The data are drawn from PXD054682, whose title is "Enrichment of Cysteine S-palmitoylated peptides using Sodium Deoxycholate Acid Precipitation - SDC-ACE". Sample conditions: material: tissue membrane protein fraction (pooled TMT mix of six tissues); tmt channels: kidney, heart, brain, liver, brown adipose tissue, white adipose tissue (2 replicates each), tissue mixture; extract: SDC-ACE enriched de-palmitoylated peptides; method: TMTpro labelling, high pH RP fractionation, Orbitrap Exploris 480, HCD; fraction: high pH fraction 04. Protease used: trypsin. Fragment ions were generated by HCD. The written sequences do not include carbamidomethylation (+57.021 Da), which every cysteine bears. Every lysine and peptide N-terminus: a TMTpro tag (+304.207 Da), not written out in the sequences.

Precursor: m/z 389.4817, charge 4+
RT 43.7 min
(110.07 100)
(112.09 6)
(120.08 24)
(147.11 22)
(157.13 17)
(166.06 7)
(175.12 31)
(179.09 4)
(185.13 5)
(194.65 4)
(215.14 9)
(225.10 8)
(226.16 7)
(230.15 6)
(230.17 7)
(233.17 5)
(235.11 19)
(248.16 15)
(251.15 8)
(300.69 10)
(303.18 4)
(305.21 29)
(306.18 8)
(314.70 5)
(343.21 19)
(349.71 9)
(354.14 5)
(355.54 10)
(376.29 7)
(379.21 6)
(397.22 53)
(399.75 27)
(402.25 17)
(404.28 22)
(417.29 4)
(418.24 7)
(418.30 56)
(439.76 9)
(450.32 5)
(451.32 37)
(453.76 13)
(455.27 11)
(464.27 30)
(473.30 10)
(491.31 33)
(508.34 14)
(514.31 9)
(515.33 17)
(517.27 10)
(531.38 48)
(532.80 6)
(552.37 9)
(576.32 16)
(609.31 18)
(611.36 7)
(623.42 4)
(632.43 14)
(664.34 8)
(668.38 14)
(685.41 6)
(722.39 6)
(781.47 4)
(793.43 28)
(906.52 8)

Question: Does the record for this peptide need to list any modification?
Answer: None.

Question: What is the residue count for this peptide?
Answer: 11 residues long.

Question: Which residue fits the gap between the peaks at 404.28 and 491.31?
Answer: Delta = 87.03; match: serine (S) (residue mass 87.03).

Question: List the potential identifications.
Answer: VSHELGPSLRR, firm

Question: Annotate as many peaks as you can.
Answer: 175.12 y1, 314.70 y5^2+, 685.41 y6, 343.21 y6^2+, 399.75 y7^2+, 532.80 y9^2+, 355.54 y9^3+, 576.32 y10^2+, 404.28 b1, 491.31 b2, 379.21 b4^2+, 514.31 y4-NH3, 611.36 y5-NH3, 306.18 y5-NH3^2+, 668.38 y6-NH3, 781.47 y7-NH3, 473.30 b2-H2O, 376.29 a1, 354.14 internal-SHE, 110.07 Imm-H, 112.09 Imm-R-NH3, 305.21 cleaved tag

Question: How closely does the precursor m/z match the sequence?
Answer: Since the calculated m/z is 389.4813, the error works out to +0.9 ppm.